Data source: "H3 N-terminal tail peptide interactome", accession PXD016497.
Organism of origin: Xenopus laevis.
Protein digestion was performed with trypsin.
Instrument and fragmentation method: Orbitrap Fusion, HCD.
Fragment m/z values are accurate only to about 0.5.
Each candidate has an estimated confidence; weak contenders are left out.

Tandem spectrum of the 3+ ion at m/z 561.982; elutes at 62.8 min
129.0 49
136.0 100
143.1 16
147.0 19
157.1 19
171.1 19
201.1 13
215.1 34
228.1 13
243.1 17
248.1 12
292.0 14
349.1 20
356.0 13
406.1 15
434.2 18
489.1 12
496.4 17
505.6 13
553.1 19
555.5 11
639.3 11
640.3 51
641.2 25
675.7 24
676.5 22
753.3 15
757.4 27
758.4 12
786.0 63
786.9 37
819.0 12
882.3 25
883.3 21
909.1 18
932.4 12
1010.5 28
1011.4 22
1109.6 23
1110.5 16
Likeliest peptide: LGYAGIVKEISFGTTK, probability 99%
Modified residues: none; Molecular formula: C78H126N18O23; Calculated monoisotopic mass: 1682.9243 Da; Intensity explained: 66%; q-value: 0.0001; Observed mass: 1682.924 Da; Order taken from the database: A4-I6, S11-F12
Ions assigned:
ion	m/z
y1-H2O	129.0
immonium Y	136.0
a2	143.1
y1	147.0
b2	171.1
y2	248.1
y3	349.1
y4	406.1
a5	434.2
y14+++ or y9++	505.6
y10++	555.5
y6	640.3
y6 iso1	641.2
y13++	675.7
y7	753.3
y14++	757.4
y15++	786.0
y8	882.3
y9	1010.5
y9 iso1	1011.4
y10	1109.6
y10 iso1	1110.5